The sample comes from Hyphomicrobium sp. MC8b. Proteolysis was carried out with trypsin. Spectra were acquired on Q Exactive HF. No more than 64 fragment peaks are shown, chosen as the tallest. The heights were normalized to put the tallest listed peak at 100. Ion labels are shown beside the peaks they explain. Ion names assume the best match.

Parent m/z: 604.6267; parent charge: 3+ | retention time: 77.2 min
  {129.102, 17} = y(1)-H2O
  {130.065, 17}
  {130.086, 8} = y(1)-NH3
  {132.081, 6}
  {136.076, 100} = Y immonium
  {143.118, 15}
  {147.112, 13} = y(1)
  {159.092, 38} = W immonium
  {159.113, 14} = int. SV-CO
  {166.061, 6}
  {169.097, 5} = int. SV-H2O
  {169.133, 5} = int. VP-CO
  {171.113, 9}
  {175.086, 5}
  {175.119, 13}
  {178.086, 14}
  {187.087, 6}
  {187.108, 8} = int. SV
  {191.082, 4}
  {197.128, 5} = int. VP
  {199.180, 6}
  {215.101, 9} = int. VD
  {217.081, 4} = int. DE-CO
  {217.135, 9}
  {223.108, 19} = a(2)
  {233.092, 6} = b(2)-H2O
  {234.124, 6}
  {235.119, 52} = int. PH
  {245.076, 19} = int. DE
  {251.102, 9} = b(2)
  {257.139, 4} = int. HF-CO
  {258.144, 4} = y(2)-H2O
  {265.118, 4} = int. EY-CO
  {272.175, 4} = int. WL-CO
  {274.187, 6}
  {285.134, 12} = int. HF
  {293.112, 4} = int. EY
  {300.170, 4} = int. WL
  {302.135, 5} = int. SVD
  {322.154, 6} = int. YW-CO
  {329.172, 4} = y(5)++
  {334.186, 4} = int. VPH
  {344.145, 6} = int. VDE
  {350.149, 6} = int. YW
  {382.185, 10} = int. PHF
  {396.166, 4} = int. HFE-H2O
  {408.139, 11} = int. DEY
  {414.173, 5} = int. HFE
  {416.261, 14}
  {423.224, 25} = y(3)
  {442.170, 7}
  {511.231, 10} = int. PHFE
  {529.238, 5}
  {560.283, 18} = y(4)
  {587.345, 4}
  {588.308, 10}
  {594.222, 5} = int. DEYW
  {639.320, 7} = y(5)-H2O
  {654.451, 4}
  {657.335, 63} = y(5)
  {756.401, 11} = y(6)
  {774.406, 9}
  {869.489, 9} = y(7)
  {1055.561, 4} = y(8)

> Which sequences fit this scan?
YSVDEYWLVPHFEK (very high)

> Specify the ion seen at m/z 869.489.
The ion observed at m/z 869.489 is y(7). It represents the last 7 residues (LVPHFEK), charge 1+.

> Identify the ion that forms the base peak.
The peak at m/z 136.076 is the ion Y immonium, which here means the immonium ion of tyrosine.

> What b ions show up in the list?
b2.